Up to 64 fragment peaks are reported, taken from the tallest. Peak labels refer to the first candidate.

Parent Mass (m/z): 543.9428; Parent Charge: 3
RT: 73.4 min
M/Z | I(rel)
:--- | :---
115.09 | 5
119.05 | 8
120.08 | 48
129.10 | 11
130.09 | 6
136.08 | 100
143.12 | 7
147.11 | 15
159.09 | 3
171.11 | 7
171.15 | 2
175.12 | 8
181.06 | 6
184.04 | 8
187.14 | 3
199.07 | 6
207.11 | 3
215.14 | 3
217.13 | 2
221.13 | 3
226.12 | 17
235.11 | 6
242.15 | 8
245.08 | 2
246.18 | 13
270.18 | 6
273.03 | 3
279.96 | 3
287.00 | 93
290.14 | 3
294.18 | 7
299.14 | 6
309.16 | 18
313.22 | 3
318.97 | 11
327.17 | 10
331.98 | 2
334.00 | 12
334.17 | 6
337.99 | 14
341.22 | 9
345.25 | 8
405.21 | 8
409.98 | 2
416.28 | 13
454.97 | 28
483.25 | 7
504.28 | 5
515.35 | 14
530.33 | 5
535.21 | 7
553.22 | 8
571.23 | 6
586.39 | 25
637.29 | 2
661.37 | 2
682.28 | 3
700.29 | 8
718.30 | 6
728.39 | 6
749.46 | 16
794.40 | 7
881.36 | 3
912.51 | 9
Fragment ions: [(120.08, "Imm-F"), (129.10, "y1-H2O"), (130.09, "y1-NH3"), (136.08, "Imm-Y"), (143.12, "int AV-CO"), (147.11, "y1"), (171.11, "int AV"), (207.11, "int YA-CO"), (226.12, "int PQ"), (235.11, "int YA"), (242.15, "int AVA"), (245.08, "b2"), (246.18, "y2"), (270.18, "int VAV"), (309.16, "int PQT-H2O"), (327.17, "int PQT"), (334.17, "int YAV"), (341.22, "int AVAV"), (345.25, "y3"), (405.21, "int YAVA"), (416.28, "y4"), (515.35, "y5"), (553.22, "b5-H2O"), (571.23, "b5"), (586.39, "y6"), (637.29, "int PQTFY"), (700.29, "b6-H2O"), (718.30, "b6"), (749.46, "y7"), (881.36, "b7"), (912.51, "y8")]
Sequences that fit:
  EDPQTFYYAVAVVK	99%
Molecular formula: C77H112N16O23
Calculated monoisotopic mass: 1628.8086 Da
Cleavages seen: 10 of 13
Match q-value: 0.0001
Protein's organism: Homo sapiens
Measured neutral mass: 1628.807 Da
Order taken from the database: E1-D2, P3-T5

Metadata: Sample origin: Homo sapiens. Recorded for this sample: material: aortic valve leaflet; extract: 4 M guanidine hydrochloride extract (core matrisome), deglycosylated. The sample was digested using trypsin. MS/MS on Q Exactive HF, fragmentation by HCD.